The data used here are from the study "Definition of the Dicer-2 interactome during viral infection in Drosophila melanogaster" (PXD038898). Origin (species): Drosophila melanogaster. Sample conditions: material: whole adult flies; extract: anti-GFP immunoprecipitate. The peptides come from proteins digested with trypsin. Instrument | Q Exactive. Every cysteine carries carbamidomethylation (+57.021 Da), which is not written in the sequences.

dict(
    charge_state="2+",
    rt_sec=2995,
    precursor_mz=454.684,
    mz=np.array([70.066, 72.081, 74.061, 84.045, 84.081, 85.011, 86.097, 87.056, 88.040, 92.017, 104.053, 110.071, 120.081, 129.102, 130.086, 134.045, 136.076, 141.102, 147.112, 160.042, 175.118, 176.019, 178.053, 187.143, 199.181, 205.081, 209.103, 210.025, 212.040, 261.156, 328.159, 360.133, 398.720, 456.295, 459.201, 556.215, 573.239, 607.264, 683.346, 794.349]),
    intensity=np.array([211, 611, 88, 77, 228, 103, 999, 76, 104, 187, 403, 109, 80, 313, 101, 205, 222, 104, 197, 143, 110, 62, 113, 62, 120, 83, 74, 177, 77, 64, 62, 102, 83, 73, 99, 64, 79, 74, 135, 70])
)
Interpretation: MNNVNMAD
Conf.: 0.99
Modifications: none
Formula: C34H57N11O14S2
Theoretical neutral mass: 907.3528 Da
Share of listed intensity explained: 30%
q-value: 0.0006
Protein: Phosrestin-1 (Arr2, P19107)
Protein positions: 394-401
Taxon: Drosophila melanogaster
Peak identities:
Imm-V 72.081
Imm-M 104.053
y1 134.045
Imm-D 88.040
b3 360.133
b4 459.201
y2 205.081
b5 573.239
Imm-N 87.056
b5-NH3 556.215
internal NNV 328.159